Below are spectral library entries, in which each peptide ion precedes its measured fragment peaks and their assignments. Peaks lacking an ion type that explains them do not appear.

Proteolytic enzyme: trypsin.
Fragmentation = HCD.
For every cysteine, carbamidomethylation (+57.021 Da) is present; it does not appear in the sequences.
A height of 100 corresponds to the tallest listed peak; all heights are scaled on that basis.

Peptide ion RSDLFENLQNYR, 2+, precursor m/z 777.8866
112.087 29 R-NH3 immonium
120.081 55 F immonium
136.076 100 Y immonium
157.108 13 y1-H2O
158.092 24 y1-NH3
175.119 55 y1
200.139 8 int(NL-CO)
226.082 7 int(EN-H2O)
227.114 7 b2-NH3
228.134 9 int(NL)
244.093 7 int(EN)
244.140 7 b2
277.119 7 int(FE)
338.182 9 y2
342.140 30 b3-NH3
359.167 46 b3
455.225 7 b4-NH3
472.253 16 b4
619.318 7 b5
748.365 13 b6
769.373 16 precursor-NH3++
807.409 10 y6
862.407 20 b7
936.456 11 y7
947.499 13 a8
975.492 8 b8
1083.526 11 y8
1103.553 7 b9
1196.610 17 y9
1398.663 7 y11
Reliability: high, 99%

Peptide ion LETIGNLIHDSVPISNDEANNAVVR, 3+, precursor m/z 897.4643
197.129 23 int(VP)
200.139 14 int(NL-CO)
201.123 21 int(IS)
202.083 13 int(SN)
211.144 45 int(PI)
215.139 82 a2
228.134 12 int(NL)
243.133 74 b2
253.094 28 int(HD)
257.161 12 y2-NH3
274.187 24 y2
280.166 15 int(PIS-H2O)
285.156 38 int(IGN)
298.177 20 int(PIS)
322.116 13 int(HDS-H2O)
326.171 39 b3-H2O
340.125 13 int(HDS)
344.183 26 b3
373.253 19 y3
444.293 17 y4
672.381 26 y6
741.415 13 b7
743.418 61 y7
854.456 15 y8-H2O
872.460 56 y8
987.487 32 y9
1101.528 29 y10
1171.540 19 y11-NH3
1175.602 20 b11-H2O
1188.560 100 y11
1193.619 23 b11
1274.675 22 b12-H2O
1292.687 18 b12
1301.645 16 y12
1381.678 17 y13-NH3
1398.694 58 y13
Reliability: high, 99%